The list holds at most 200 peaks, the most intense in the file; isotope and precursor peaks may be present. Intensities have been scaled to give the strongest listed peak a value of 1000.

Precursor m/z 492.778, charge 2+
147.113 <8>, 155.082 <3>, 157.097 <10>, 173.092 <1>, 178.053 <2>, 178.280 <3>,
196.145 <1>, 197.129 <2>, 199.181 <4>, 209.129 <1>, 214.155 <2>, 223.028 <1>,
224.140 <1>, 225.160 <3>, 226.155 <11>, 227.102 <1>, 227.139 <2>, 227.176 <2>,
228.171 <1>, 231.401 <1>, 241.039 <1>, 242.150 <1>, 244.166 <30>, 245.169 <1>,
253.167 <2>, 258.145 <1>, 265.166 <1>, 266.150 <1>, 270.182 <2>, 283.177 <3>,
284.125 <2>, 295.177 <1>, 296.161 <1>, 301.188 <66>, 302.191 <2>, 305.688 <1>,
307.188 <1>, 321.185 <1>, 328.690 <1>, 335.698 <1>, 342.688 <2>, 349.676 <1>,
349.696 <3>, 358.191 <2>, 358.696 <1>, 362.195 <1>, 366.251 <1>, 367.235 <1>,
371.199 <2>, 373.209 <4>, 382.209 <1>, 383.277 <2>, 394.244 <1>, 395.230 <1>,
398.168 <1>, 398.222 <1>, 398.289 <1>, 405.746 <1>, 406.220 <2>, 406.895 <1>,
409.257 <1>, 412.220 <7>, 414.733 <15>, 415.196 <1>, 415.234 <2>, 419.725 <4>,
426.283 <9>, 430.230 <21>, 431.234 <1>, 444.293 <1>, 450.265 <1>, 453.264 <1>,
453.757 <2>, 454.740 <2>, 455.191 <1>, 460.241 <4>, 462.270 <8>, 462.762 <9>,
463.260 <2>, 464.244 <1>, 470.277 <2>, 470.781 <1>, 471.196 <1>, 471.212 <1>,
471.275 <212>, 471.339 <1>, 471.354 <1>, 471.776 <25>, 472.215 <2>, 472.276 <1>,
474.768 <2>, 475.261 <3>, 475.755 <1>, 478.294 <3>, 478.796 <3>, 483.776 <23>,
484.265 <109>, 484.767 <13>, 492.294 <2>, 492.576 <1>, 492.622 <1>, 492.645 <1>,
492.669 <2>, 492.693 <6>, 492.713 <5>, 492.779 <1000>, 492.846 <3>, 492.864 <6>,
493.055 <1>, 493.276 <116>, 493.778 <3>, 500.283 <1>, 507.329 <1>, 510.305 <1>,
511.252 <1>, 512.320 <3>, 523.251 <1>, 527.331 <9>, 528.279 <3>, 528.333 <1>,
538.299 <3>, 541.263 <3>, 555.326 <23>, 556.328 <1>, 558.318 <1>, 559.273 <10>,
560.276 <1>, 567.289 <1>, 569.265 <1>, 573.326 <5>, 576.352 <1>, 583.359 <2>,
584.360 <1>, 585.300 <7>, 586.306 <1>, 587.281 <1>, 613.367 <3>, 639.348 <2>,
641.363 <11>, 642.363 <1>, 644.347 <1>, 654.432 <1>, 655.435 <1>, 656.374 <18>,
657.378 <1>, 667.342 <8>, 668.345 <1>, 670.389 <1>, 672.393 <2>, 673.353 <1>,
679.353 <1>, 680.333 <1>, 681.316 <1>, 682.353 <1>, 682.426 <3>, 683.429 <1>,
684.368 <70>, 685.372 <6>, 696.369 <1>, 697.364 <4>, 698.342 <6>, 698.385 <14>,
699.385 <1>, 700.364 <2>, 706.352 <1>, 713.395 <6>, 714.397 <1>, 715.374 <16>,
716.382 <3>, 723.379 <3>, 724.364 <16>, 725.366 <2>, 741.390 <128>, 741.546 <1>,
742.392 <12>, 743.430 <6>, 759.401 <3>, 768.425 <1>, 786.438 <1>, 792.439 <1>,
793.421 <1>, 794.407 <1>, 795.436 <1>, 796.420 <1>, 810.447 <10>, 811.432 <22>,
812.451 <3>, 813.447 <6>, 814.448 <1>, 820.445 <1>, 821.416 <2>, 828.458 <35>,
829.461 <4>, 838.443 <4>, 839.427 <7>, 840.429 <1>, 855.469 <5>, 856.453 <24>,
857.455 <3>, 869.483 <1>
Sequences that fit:
1) (+43.01)-ILREEGPK - probable
Cleavages seen: 7 of 7
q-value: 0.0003
Fragment matches: y1+ (147.113), int. GP (155.082), b1+ (157.097), y2-H2O+ (226.155), y2-NH3+ (227.139), y2+ (244.166), y2+ 13C (245.169), b2+ (270.182), y3-H2O+ (283.177), int. EGP (284.125), y3+ (301.188), y3+ 13C (302.191), b5++ (342.688), y6-NH3++ (349.676), y6++ (358.191), y6++ 13C (358.696), b6-H2O++ (362.195), b6++ (371.199), a3+ (398.289), y7-NH3++ (406.220), b3-NH3+ (409.257), y4-H2O+ (412.220), y7++ (414.733), int. REE (415.196), y7++ 13C (415.234), b7++ (419.725), b3+ (426.283), y4+ (430.230), y4+ 13C (431.234), int. REEG (472.215), prec-H2O++ (483.776), prec-NH3++ (484.265), prec-NH3++ 13C (484.767), prec++ (492.779), a4+ (527.331), int. LREE (528.279), a4+ 13C (528.333), b4-NH3+ (538.299), y5-H2O+ (541.263), b4+ (555.326), b4+ 13C (556.328), y5+ (559.273), y5+ 13C (560.276), a5+ (656.374), a5+ 13C (657.378), b5-NH3+ (667.342), b5-NH3+ 13C (668.345), b5+ (684.368), b5+ 13C (685.372), y6-H2O+ (697.364), y6-NH3+ (698.342), a6+ (713.395), a6+ 13C (714.397), y6+ (715.374), y6+ 13C (716.382), b6-H2O+ (723.379), b6-NH3+ (724.364), b6-NH3+ 13C (725.366), b6+ (741.390), b6+ 13C (742.392), y7-H2O+ (810.447), y7-NH3+ (811.432), b7-NH3+ (821.416), y7+ (828.458), y7+ 13C (829.461), b7+ (838.443)

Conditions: The study's record names Homo sapiens and Mus musculus. The sample: genotype: JMJD5 catalytically dead mutant. Digestion was done with trypsin. The mass spectrometer used was Orbitrap Fusion Lumos, with HCD as the fragmentation method.